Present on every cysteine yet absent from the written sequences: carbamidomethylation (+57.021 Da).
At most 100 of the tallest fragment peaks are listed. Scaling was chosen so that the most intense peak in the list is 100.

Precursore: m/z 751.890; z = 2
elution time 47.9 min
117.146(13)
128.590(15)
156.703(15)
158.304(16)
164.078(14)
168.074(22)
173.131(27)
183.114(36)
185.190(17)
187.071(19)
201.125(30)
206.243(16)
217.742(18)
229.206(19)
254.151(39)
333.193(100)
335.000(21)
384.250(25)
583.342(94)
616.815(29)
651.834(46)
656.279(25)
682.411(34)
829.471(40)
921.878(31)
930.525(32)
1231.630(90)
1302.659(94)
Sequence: LSAGEDTFVHIWK (confidence 99%)
PTMs: none | Monoisotopic mass: 1501.7565 Da | Matched intensity: 70% | Cleavages seen: 7 of 12 | Species: Homo sapiens | Observed mass: 1501.765 Da | Order not fixed by the main ion series: L1-S2, G4-D6, H10-I11, W12-K13
Peak labels: 173.131 -> a2+; 183.114 -> b2-H2O+; 187.071 -> int. GE; 201.125 -> b2+; 254.151 -> b3-H2O+; 333.193 -> y2+; 583.342 -> y4+; 651.834 -> y11++; 682.411 -> y5+; 829.471 -> y6+; 930.525 -> y7+; 1231.630 -> y10+; 1302.659 -> y11+

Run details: The sample was prepared from Homo sapiens. The technique used to fragment the peptides was HCD.